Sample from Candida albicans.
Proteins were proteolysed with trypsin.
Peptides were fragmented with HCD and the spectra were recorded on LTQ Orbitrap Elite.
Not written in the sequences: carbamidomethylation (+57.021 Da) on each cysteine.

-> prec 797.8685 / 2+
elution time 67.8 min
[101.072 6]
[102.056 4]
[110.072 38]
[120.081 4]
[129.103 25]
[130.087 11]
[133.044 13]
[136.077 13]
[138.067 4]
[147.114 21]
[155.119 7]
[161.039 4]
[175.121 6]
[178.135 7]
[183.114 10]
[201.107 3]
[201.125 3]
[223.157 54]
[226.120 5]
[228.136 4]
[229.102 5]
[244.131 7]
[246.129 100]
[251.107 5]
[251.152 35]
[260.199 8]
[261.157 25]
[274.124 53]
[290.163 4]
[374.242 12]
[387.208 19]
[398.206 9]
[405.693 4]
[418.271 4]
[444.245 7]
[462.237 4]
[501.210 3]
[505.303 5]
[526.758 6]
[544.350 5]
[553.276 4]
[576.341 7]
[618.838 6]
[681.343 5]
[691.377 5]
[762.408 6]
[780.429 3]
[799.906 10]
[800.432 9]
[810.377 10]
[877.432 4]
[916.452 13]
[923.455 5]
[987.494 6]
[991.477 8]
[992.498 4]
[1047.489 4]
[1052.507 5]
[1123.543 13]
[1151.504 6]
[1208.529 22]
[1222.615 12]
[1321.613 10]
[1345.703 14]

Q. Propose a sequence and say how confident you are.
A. CLLGCNDADASSALK, almost certain, 99%

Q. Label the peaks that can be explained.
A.
- 246.129: a2
- 274.124: b2
- 129.103: y1-18
- 1208.529: y12
- 147.114: y1
- 387.208: b3
- 133.044: a1
- 130.087: y1-17
- 1321.613: y13
- 991.477: y10
- 260.199: y2
- 576.341: y6
- 762.408: y8
- 1151.504: y11
- 505.303: y5
- 418.271: y4
- 877.432: y9

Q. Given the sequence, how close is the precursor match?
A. Against the calculated m/z of 797.8636, the error is +6.1 ppm.

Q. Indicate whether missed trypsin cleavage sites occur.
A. None were missed.

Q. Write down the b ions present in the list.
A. b2 and b3.

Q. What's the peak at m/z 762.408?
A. What appears at m/z 762.408 is y8, namely the last 8 residues (ADASSALK), charge 1+.